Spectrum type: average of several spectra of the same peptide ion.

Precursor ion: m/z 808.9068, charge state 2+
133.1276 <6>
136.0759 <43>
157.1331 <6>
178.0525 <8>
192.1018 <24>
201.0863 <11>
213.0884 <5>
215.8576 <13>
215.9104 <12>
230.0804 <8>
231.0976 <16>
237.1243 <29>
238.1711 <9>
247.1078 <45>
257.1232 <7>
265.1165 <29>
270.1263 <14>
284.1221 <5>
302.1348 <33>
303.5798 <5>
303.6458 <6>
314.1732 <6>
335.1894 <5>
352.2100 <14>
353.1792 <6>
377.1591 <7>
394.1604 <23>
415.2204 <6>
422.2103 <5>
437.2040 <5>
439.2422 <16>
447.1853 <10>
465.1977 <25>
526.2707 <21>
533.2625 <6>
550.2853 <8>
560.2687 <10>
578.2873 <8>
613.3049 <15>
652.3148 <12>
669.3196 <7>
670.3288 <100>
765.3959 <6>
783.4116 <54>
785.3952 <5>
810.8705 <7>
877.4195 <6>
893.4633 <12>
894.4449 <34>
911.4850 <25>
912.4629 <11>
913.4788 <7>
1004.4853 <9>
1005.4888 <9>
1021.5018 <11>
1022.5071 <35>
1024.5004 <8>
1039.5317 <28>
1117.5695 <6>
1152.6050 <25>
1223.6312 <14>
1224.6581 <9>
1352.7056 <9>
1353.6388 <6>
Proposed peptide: YTEALQQIGSSSNSK(+4.03)
Estimated confidence: 99%
Not ruled out: -
Mods: a SILAC label on K15
Monoisotopic mass: 1615.7991 Da
Protein match: Protein QmcA (qmcA, P0AA53)
Residues: 259-273
Organism: Escherichia coli
What each peak is:
133.1276 <6> "y1-H2O+"
136.0759 <43> "immonium Y"
157.1331 <6> "?"
178.0525 <8> "?"
192.1018 <24> "?"
201.0863 <11> "EA internal"
213.0884 <5> "TE-H2O internal"
215.8576 <13> "?"
215.9104 <12> "?"
230.0804 <8> "?"
231.0976 <16> "TE internal"
237.1243 <29> "a2+"
238.1711 <9> "y2+"
247.1078 <45> "b2-H2O+"
257.1232 <7> "QQ internal"
265.1165 <29> "b2+"
270.1263 <14> "?"
284.1221 <5> "TEA-H2O internal"
302.1348 <33> "TEA internal"
303.5798 <5> "?"
303.6458 <6> "?"
314.1732 <6> "EAL internal"
335.1894 <5> "y3-NH3+"
352.2100 <14> "y3+"
353.1792 <6> "?"
377.1591 <7> "?"
394.1604 <23> "b3+"
415.2204 <6> "TEAL internal"
422.2103 <5> "y4-NH3+"
437.2040 <5> "a4+"
439.2422 <16> "y4+"
447.1853 <10> "b4-H2O+"
465.1977 <25> "b4+"
526.2707 <21> "y5+"
533.2625 <6> "?"
550.2853 <8> "a5+"
560.2687 <10> "b5-H2O+"
578.2873 <8> "b5+"
613.3049 <15> "y6+"
652.3148 <12> "y7-H2O+"
669.3196 <7> "?"
670.3288 <100> "y7+"
765.3959 <6> "y8-H2O+"
783.4116 <54> "y8+"
785.3952 <5> "?"
810.8705 <7> "?"
877.4195 <6> "?"
893.4633 <12> "y9-H2O+"
894.4449 <34> "y9-NH3+"
911.4850 <25> "y9+"
912.4629 <11> "?"
913.4788 <7> "?"
1004.4853 <9> "b9+"
1005.4888 <9> "b9+ isotope"
1021.5018 <11> "y10-H2O+"
1022.5071 <35> "y10-NH3+"
1024.5004 <8> "?"
1039.5317 <28> "y10+"
1117.5695 <6> "?"
1152.6050 <25> "y11+"
1223.6312 <14> "y12+"
1224.6581 <9> "?"
1352.7056 <9> "y13+"
1353.6388 <6> "?"

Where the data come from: Sample from Escherichia coli. The data were collected using HCD fragmentation.